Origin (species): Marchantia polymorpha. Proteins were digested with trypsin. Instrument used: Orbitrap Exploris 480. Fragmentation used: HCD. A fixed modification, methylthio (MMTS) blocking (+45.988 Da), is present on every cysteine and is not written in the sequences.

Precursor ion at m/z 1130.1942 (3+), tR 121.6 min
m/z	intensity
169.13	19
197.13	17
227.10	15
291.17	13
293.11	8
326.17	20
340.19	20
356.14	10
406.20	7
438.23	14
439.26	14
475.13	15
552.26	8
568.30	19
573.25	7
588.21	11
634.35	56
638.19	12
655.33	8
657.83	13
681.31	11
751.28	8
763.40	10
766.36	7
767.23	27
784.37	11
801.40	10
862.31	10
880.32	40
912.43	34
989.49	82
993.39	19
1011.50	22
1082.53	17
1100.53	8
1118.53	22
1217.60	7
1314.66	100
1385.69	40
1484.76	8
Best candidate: IDDDEYEIPELVESEQVAPVEPEEPVFSGK
Chance of being right: 90%
Mods: none
Error: -4.8 ppm
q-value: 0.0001
Neutral mass: 3387.561 Da
Peak annotations:
  291.17 y3 +SGK
  438.23 y4 +F
  634.35 y6 +PV
  763.40 y7 +E
  989.49 y9 +PE
  1118.53 y10 +E
  1217.60 y11 +V
  1314.66 y12 +P
  657.83 y12(2+)
  1385.69 y13 +A
  1484.76 y14 +V
  588.21 b5
  751.28 b6 +Y
  880.32 b7 +E
  993.39 b8 +I
  1100.53 y10-H2O
  862.31 b7-H2O
  169.13 int PV-CO
  197.13 int PV
  227.10 int PE
  293.11 int EY
  326.17 int PVE
  340.19 int EIP
  356.14 int EPE
  406.20 int YEI
  439.26 int PELV
  475.13 int DDDE
  552.26 int PVEPE
  568.30 int PELVE
  655.33 int PELVES
  681.31 int PVEPEE